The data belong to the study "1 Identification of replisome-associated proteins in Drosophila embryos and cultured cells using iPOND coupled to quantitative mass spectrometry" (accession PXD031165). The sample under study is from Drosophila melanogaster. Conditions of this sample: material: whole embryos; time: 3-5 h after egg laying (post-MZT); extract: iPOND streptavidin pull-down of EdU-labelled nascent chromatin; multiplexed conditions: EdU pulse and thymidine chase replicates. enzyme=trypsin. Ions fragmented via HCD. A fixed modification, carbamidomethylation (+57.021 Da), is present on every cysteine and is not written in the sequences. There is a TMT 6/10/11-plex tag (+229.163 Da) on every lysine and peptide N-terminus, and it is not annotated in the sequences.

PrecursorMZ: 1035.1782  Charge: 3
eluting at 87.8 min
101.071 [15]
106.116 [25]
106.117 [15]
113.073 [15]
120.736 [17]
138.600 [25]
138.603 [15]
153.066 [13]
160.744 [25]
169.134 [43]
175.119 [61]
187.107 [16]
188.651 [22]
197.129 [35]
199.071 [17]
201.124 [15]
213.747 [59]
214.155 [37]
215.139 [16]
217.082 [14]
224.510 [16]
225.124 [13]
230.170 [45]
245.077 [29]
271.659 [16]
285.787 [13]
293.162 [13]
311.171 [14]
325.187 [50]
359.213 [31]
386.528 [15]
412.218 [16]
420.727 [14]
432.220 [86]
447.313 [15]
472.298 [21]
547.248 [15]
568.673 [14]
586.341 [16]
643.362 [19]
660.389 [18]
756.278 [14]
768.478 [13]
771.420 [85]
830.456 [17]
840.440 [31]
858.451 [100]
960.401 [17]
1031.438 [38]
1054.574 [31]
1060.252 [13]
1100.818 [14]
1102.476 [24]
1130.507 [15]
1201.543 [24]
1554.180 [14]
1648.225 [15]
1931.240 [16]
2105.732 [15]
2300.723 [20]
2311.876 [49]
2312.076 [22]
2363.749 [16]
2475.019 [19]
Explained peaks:
  175.119 y1 +R
  432.220 y3 +QE
  547.248 y4 +D
  359.213 b1 +E
  472.298 b2 +L
  586.341 b3 +N
  643.362 b4 +G
  771.420 b5 +Q
  858.451 b6 +S
  1054.574 b8 +PV
  960.401 y8-CH4SO
  1031.438 y9-CH4SO
  1102.476 y10-CH4SO
  1201.543 y11-CH4SO
  840.440 b6-H2O
  830.456 a6
  325.187 int PVQ
  412.218 int QSPV
  101.071 immonium Q
  230.170 intact tag
Hits:
- ELNGQSPVQLSVDEIVAAM(ox)NSEDQER [0.90]
Intensity explained: 46%; Bond coverage: 10 of 25; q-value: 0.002; Neutral mass: 3102.513 Da